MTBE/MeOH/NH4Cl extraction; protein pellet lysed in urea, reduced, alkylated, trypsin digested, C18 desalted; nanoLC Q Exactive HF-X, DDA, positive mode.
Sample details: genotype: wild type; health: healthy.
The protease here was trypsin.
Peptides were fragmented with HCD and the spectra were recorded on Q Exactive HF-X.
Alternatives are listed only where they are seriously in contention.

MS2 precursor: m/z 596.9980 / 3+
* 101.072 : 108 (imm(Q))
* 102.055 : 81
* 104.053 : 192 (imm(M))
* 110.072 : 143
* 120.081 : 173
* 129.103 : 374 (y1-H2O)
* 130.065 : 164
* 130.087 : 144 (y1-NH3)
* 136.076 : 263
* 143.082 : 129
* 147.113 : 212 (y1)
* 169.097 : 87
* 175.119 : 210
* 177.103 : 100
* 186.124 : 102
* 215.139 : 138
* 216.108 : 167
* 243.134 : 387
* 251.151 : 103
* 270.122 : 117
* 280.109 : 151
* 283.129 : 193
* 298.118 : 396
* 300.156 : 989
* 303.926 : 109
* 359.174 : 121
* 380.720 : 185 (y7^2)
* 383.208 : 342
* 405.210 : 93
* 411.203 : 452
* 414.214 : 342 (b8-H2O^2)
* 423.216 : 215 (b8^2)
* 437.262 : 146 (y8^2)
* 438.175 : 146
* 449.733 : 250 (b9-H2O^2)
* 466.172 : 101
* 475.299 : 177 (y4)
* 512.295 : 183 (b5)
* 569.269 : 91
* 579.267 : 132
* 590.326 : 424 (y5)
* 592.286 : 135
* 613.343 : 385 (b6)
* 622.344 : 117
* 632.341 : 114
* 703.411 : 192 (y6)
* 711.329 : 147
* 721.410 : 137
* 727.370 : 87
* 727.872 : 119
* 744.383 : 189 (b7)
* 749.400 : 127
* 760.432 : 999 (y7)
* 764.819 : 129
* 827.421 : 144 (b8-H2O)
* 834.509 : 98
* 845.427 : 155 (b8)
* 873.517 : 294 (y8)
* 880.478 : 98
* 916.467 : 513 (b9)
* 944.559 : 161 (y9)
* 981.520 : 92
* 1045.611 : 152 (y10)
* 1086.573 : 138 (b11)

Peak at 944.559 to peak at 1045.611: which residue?
The two peaks differ by 101.052; this matches threonine (T), residue mass 101.048.

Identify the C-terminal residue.
K = lysine.

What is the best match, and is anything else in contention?
RGGLQTMTALGIDTARK
Assignment confidence: very high, 99%